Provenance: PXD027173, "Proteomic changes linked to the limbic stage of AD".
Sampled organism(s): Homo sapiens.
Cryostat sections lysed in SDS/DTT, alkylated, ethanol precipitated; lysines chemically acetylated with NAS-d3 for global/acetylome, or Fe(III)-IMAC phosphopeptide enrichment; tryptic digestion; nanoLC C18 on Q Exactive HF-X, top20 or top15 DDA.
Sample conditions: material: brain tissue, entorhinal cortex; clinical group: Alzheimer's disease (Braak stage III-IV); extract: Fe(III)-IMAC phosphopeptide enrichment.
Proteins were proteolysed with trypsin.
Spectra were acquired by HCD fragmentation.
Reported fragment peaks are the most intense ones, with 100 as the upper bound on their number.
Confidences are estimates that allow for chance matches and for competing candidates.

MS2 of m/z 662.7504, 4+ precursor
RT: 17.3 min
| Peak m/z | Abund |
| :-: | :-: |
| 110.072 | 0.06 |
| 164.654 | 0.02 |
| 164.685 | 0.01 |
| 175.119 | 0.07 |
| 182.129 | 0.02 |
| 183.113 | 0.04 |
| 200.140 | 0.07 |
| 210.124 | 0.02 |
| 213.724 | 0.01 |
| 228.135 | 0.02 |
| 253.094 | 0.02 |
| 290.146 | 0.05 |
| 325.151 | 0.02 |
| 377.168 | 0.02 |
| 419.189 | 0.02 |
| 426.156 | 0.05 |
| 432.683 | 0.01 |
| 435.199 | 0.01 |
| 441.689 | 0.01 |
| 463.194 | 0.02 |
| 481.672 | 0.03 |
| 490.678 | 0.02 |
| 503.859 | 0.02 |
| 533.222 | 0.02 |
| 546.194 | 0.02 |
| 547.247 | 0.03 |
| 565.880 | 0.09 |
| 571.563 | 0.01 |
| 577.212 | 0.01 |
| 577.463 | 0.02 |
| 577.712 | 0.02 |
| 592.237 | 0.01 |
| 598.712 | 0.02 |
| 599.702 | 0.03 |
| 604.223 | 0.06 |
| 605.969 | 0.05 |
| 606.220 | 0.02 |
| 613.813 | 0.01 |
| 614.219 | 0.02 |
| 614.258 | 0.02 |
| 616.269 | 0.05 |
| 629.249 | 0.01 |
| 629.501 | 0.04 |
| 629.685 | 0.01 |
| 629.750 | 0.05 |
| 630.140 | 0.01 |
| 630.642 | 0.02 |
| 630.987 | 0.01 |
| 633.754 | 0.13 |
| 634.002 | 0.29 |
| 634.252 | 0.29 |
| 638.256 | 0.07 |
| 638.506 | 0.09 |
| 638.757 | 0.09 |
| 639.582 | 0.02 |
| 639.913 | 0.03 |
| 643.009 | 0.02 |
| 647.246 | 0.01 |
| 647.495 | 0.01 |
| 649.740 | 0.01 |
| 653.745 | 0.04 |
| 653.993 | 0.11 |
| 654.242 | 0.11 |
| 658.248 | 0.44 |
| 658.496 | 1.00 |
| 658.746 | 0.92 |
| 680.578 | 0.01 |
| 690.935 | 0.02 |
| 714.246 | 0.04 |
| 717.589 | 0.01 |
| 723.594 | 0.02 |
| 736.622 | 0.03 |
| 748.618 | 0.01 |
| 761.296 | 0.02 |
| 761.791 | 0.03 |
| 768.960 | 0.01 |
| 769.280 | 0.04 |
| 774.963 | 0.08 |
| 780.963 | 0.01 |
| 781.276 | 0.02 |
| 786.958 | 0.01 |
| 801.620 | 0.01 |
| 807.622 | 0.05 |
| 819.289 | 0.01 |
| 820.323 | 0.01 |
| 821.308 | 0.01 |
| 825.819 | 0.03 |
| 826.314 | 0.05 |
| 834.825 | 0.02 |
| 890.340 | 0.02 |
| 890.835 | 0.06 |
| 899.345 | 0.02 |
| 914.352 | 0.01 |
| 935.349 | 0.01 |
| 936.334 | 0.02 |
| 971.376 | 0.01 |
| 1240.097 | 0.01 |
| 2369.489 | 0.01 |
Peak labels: 658.496 is precursor-NH3^4; 658.746 is precursor-NH3^4 iso1; 658.248 is precursor-H2O^4; 638.757 is precursor-H3PO4^4 iso2; 565.880 is y13^3; 638.506 is precursor-H3PO4^4 iso1; 200.140 is a2; 175.119 is y1; 638.256 is precursor-H3PO4^4; 110.072 is immonium H; 890.835 is b15-NH3^2; 604.223 is y14^3; 426.156 is y6^2; 290.146 is y2; 826.314 is b14-NH3^2; 616.269 is y5-H3PO4; 807.622 is y19^3; 605.969 is y19^4; 714.246 is y5; 769.280 is y18^3; 547.247 is y4; 761.791 is b13-NH3^2; 481.672 is y7-H2O^2; 825.819 is b14-H2O^2; 577.463 is y18^4 iso1; 490.678 is y7^2; 834.825 is b14^2; 325.151 is b3-H2O; 419.189 is y3; 899.345 is b15^2; 606.220 is y19^4 iso1; 377.168 is y6-H3PO4^2; 503.859 is y11^3; 228.135 is b2; 761.296 is b13-H2O^2; 463.194 is b4-NH3; 723.594 is y17^3; 936.334 is b8-NH3; 890.340 is b15-H2O^2; 253.094 is DH internal; 546.194 is y8-H2O^2; 577.712 is y18^4 iso2; 210.124 is b2-H2O; 577.212 is y18^4; 821.308 is b7-NH3; 680.578 is y16^3; 441.689 is y7-H3PO4^2; 935.349 is b8-H2O; 971.376 is y16-H3PO4^2; 914.352 is y15-H3PO4^2; 592.237 is b5-NH3; 786.958 is b19^3; 820.323 is b7-H2O
Proposed peptide: QVDHENDDADREDEEHS(ph)QEDR
Estimated confidence: firm
PTMs: phosphorylation on S17
Molecular formula: C98H147N34O51P
Calculated mass: 2646.9692 Da
Share of listed intensity explained: 70%
Source protein: DmX-like protein 2 (DMXL2, Q8TDJ6)
Protein's organism: Homo sapiens
Precursor neutral mass: 2646.972 Da